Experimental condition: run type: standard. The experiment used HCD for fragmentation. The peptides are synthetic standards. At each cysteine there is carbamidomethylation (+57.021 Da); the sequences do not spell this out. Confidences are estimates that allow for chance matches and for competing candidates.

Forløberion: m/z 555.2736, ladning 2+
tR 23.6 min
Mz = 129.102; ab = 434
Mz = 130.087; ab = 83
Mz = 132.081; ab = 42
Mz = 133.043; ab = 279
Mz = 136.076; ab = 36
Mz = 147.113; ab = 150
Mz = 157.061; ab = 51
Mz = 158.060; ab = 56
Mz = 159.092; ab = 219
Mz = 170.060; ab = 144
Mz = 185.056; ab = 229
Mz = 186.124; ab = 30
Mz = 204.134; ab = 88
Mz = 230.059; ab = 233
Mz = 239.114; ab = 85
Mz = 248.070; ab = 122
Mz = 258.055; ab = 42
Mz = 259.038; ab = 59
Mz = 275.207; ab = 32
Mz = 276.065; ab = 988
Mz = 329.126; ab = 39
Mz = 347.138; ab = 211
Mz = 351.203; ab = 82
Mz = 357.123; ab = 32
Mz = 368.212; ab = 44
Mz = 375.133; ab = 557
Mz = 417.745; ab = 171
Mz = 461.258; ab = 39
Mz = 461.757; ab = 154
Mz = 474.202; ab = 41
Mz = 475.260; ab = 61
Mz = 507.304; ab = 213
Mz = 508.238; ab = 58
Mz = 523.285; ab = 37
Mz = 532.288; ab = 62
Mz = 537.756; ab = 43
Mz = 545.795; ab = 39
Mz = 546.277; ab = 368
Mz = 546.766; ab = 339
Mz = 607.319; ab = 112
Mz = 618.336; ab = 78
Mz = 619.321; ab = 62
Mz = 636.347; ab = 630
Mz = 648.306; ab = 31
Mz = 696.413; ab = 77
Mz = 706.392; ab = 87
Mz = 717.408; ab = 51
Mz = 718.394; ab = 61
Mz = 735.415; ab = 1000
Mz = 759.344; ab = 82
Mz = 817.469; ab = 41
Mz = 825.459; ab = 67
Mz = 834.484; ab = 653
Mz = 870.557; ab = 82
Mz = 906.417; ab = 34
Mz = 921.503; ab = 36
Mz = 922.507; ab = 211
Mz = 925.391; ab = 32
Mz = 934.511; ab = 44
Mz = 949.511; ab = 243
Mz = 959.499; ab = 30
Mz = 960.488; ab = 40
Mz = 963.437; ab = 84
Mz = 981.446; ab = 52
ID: CDVVERFGK
Confidence: 0.99
Modified residues: only the fixed ones
Chemical formula: C47H76N14O15S
Monoisotopic mass: 1108.5335 Da
Error: -0.8 ppm
Intensity explained: 71%
Cleavages seen: 8 of 8
Precursor neutral mass: 1108.533 Da
Residues whose order the peaks leave open: none
Marked peaks:
m/z 147.113: y(1)
m/z 204.134: y(2)
m/z 351.203: y(3)
m/z 507.304: y(4)
m/z 636.347: y(5)
m/z 735.415: y(6)
m/z 368.212: y(6)^2+
m/z 834.484: y(7)
m/z 417.745: y(7)^2+
m/z 949.511: y(8)
m/z 475.260: y(8)^2+
m/z 276.065: b(2)
m/z 375.133: b(3)
m/z 474.202: b(4)
m/z 759.344: b(6)
m/z 906.417: b(7)
m/z 963.437: b(8)
m/z 129.102: y(1)-H2O
m/z 130.087: y(1)-NH3
m/z 186.124: y(2)-H2O
m/z 618.336: y(5)-H2O
m/z 619.321: y(5)-NH3
m/z 717.408: y(6)-H2O
m/z 718.394: y(6)-NH3
m/z 258.055: b(2)-H2O
m/z 357.123: b(3)-H2O
m/z 133.043: a(1)
m/z 248.070: a(2)
m/z 347.138: a(3)
m/z 546.766: precursor-NH3^2+
m/z 532.288: internal VERF